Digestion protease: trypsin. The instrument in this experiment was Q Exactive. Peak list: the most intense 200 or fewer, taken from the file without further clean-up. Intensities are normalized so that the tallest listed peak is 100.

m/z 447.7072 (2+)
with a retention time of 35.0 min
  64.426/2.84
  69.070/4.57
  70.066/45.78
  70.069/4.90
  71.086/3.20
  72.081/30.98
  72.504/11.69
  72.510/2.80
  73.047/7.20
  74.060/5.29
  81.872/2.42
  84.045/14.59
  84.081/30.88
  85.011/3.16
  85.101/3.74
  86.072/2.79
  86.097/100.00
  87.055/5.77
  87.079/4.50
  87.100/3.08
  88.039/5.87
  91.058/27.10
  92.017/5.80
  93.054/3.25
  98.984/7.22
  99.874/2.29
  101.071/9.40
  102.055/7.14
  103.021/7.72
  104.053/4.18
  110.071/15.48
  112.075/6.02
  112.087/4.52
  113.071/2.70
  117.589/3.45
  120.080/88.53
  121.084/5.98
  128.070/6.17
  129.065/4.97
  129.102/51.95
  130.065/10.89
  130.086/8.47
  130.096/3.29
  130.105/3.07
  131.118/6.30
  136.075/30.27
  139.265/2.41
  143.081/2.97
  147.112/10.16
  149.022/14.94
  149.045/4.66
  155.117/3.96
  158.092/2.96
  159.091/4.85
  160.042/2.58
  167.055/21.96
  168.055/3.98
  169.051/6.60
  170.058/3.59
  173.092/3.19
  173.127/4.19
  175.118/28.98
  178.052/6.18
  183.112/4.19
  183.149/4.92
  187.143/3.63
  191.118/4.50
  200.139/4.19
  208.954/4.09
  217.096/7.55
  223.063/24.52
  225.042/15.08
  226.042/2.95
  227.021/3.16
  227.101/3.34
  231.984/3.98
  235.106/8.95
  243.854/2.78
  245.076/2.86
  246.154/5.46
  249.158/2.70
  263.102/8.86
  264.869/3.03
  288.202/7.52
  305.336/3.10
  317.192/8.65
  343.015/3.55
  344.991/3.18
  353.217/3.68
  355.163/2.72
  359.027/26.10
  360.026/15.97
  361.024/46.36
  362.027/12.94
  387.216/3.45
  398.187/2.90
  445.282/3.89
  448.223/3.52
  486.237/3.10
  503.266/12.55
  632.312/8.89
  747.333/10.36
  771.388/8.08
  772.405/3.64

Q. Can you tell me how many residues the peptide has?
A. It has 7 residues.

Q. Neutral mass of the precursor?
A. (m/z − 1.00728) × 2 = 893.400 Da.

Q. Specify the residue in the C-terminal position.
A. The residue is arginine (R).

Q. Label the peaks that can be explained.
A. 175.118 y1 +R, 246.154 y2 +A, 317.192 y3 +A, 503.266 y4 +W, 632.312 y5 +E, 747.333 y6 +D, 263.102 b2 +FD, 158.092 y1-NH3, 486.237 y4-NH3, 235.106 a2, 84.045 Imm-E-H2O, 88.039 Imm-D, 102.055 Imm-E, 112.087 Imm-R-NH3, 120.080 Imm-F, 159.091 Imm-W, 121.084 Imm-F isotope

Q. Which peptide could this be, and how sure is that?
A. FDEWAAR (prob. 0.99)